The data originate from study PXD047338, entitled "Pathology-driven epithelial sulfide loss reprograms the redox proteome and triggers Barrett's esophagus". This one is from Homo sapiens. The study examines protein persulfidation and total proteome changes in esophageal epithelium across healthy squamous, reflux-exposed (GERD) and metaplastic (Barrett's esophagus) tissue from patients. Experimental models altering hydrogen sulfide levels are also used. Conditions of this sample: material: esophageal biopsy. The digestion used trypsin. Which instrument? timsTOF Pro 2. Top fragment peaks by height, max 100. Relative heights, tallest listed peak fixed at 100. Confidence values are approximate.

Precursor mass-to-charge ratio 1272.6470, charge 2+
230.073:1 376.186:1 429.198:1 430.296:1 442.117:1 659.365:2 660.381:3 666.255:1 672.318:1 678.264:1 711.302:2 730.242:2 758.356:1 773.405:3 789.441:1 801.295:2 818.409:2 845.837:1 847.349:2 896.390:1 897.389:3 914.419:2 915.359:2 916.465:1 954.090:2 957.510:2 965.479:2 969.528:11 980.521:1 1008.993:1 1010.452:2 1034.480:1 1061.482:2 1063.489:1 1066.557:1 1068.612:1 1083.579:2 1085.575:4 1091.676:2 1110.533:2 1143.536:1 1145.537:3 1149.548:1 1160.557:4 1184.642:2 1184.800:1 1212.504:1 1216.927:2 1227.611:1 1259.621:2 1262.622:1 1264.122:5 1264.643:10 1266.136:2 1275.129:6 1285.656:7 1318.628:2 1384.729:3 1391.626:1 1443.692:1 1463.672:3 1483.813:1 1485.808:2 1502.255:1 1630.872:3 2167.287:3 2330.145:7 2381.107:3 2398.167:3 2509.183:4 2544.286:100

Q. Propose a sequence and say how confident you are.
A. TILNDDGGQFVVTTNPVNNDGILK (almost certain, 99%)

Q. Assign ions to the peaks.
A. 2544.286 -> precursor, 969.528 -> y9, 1285.656 -> y12, 2330.145 -> y22, 1264.122 -> precursor-NH3++, 1160.557 -> b11, 1384.729 -> y13, 773.405 -> y7, 2398.167 -> b23, 1630.872 -> y15, 2381.107 -> b23-NH3, 897.389 -> b9-NH3, 1259.621 -> b12, 1083.579 -> y10, 1184.642 -> y11, 659.365 -> y6, 914.419 -> b9, 1061.482 -> b10, 1443.692 -> b14-H2O, 1483.813 -> y14, 896.390 -> b9-H2O, 1066.557 -> y10-NH3, 672.318 -> b6, 1143.536 -> b11-NH3, 430.296 -> y4

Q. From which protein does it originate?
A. Cadherin-1 (CDH1, P12830), residues 414 to 437.

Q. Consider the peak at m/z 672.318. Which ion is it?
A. That's b6 at m/z 672.318, in other words the first 6 residues (TILNDD), charge 1+.